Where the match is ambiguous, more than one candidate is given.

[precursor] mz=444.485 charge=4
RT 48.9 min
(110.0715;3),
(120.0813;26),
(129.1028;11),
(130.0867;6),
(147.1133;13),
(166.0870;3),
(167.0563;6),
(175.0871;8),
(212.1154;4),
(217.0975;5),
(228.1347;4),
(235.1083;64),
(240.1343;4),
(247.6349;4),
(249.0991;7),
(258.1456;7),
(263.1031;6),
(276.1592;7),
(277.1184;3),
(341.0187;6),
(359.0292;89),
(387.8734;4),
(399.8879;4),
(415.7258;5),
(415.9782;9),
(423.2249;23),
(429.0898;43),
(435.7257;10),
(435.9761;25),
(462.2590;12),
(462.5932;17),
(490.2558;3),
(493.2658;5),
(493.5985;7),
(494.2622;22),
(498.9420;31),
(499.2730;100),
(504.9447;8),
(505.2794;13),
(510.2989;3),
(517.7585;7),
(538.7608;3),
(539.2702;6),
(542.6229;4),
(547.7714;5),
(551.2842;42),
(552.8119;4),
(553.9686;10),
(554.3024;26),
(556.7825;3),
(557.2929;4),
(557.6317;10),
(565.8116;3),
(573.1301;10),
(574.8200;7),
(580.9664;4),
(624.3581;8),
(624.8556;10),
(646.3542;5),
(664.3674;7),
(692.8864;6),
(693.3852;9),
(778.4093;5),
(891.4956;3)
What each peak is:
  147.11 y1
  276.16 y2
  423.22 y3
  212.12 y3++
  494.26 y4
  247.63 y4++
  551.28 y5
  664.37 y6
  778.41 y7
  891.50 y8
  510.30 y9++
  574.82 y10++
  624.36 y11++
  692.89 y12++
  462.26 y12+++
  504.94 y13+++
  553.97 y14+++
  415.73 y14++++
  263.10 b2
  129.10 y1-H2O
  130.09 y1-NH3
  258.15 y2-H2O
  646.35 y6-H2O
  565.81 y10-H2O++
  490.26 b8-H2O++
  547.77 b9-NH3++
  235.11 a2
  110.07 H immonium
  120.08 F immonium
  415.98 y14++++ M+1
  462.59 y12+++ M+1
  505.28 y13+++ M+1
  624.86 y11++ M+1
  693.39 y12++ M+1
First choice: DFQHVEKLNLGAFEK (prob. 99%)
Formula: C81H123N21O24; Explained intensity: 47%; From protein: Signal-transducing adaptor protein 2 (STAP2, Q9UGK3); Order not shown by the fragments: none

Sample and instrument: This one is from Homo sapiens. Proteins were subjected to digestion with trypsin. Fragmented by HCD.